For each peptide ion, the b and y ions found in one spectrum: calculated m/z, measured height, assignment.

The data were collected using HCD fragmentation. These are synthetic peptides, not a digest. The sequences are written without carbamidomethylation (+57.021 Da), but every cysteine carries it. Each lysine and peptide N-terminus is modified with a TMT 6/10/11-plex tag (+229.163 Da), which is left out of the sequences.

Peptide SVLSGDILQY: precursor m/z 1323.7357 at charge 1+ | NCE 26
(310.140,1) [y2] (317.202,4) [b1] (416.271,12) [b2] (423.224,1) [y3] (529.355,26) [b3]
(616.387,21) [b4] (673.408,8) [b5] (788.435,96) [b6] (795.388,1) [y7] (901.519,81) [b7]
(908.472,4) [y8] (1007.541,2) [y9] (1014.603,100) [b8] (1142.662,98) [b9]

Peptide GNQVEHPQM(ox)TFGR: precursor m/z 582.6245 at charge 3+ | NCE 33
(175.119,11) [y1] (232.140,5) [y2] (287.192,2) [b1] (378.179,3) [y6(2+)] (379.209,19) [y3]
(401.235,7) [b2] (426.705,100) [y7(2+)] (447.735,98) [b6(2+)] (480.257,12) [y4] (495.235,15) [y8(2+)]
(529.293,50) [b3] (559.756,2) [y9(2+)] (560.291,12) [b8(2+)] (609.290,2) [y10(2+)] (627.292,9) [y5]
(628.362,26) [b4] (633.809,2) [b9(2+)] (684.332,2) [b10(2+)] (755.350,6) [y6] (757.404,78) [b5]
(757.867,1) [b11(2+)] (786.377,1) [b12(2+)] (852.403,29) [y7] (894.463,26) [b6] (989.462,2) [y8]
(1118.505,1) [y9]

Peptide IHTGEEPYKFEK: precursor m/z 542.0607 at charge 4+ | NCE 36
(240.660,18) [b2(2+)] (291.184,13) [b3(2+)] (319.695,16) [b4(2+)] (343.254,28) [b1] (376.276,20) [y1]
(384.216,30) [b5(2+)] (423.925,9) [y6(3+)] (448.737,16) [b6(2+)] (480.313,37) [b2] (497.264,4) [b7(2+)]
(505.318,36) [y2] (581.361,5) [b3] (586.858,28) [y5(2+)] (635.384,100) [y6(2+)] (638.382,5) [b4]
(652.387,18) [y3] (699.905,11) [y7(2+)] (764.427,6) [y8(2+)] (767.425,12) [b5] (792.937,12) [y9(2+)]
(843.461,1) [y10(2+)] (895.480,2) [b11(2+)] (896.468,9) [b6]

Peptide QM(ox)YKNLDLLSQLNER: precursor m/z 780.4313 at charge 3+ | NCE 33
(175.119,67) [y1] (358.229,50) [b1] (570.318,17) [b5(2+)] (684.373,100) [b7(2+)] (740.915,33) [b8(2+)]
(746.379,50) [y6] (797.457,17) [b9(2+)] (859.463,17) [y7] (972.547,67) [y8] (1087.574,17) [y9]

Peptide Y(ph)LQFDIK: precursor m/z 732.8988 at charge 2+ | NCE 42
(376.276,92) [y1] (473.200,88) [b1] (489.360,100) [y2] (586.284,30) [b2] (604.387,20) [y3]
(714.343,39) [b3] (751.455,20) [y4] (861.411,9) [b4] (879.514,9) [y5] (976.438,51) [b5]
(992.598,10) [y6] (1089.522,5) [b6]

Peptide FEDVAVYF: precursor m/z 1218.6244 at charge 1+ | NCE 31
(329.150,1) [y2] (377.239,12) [b1] (506.281,13) [b2] (621.308,100) [b3] (720.377,47) [b4]
(791.414,82) [b5] (890.482,35) [b6] (1053.545,5) [b7]